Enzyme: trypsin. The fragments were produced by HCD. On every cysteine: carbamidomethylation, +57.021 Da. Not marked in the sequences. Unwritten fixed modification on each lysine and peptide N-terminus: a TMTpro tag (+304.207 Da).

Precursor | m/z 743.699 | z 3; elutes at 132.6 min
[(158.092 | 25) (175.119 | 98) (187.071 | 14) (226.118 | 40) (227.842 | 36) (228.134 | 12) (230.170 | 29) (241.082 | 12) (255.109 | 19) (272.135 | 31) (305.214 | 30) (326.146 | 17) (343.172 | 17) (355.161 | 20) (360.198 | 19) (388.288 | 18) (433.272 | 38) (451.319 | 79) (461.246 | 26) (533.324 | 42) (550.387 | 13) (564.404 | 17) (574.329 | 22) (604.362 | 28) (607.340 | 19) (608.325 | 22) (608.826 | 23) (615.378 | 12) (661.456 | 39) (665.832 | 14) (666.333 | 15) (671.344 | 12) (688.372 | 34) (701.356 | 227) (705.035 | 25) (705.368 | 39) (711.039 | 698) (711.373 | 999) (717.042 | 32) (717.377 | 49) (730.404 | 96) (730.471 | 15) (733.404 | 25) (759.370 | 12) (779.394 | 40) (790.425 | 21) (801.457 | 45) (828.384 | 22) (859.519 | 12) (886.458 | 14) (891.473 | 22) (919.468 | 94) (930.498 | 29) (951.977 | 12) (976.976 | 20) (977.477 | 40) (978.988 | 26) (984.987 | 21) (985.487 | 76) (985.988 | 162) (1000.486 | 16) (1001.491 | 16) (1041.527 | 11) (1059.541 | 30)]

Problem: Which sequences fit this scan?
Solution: {"QIS(ph)DGEREELNLTANR": "confident"}

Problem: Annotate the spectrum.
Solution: 158.092 = y1-17, 175.119 = y1, 187.071 = GE internal, 228.134 = LN internal, 272.135 = y2-17, 305.214 = whole tag, 343.172 = y3-17, 360.198 = y3, 433.272 = b1, 461.246 = y4, 574.329 = y5, 608.325 = y10^2, 608.826 = y10^2+i, 615.378 = b3-98, 665.832 = b9-98^2, 666.333 = b9-98^2+i, 671.344 = y6-17, 688.372 = y6, 701.356 = y12^2, 711.039 = p-98^3, 711.373 = p-98^3+i, 730.404 = b4-98, 779.394 = b11-98^2, 801.457 = y7, 828.384 = b4, 886.458 = b13-98^2, 930.498 = y8, 1041.527 = y9-18, 1059.541 = y9

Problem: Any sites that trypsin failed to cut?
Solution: 1 (after R7).

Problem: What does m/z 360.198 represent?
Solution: The ion y3 accounts for m/z 360.198: the last 3 residues (ANR), charge 1+.